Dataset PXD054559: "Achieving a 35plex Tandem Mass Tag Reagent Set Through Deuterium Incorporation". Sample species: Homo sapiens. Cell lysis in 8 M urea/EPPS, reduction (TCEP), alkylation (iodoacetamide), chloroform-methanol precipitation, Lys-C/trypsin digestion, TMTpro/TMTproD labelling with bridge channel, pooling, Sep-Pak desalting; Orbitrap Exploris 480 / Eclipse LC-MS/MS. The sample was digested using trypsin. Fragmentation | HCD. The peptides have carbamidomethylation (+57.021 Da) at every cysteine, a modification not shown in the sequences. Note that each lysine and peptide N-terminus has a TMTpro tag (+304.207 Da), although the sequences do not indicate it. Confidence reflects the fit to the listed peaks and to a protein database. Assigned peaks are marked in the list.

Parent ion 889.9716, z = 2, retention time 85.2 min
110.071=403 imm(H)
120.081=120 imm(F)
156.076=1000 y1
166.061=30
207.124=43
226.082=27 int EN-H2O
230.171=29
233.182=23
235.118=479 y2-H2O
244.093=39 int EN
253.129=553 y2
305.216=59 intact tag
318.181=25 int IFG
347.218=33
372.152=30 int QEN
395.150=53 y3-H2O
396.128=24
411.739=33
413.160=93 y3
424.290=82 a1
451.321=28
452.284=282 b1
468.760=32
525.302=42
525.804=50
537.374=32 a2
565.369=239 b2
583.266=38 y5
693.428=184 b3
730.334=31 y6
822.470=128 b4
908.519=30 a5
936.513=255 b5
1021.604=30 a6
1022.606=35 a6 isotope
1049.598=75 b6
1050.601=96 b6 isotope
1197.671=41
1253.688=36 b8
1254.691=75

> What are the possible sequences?
* FIQENIFGICPH [very likely]

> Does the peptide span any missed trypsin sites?
No site was missed.

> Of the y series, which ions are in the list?
y1, y2, y3, y5 and y6.

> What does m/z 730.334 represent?
For m/z 730.334, the assignment is y6: the last 6 residues (FGICPH), charge 1+.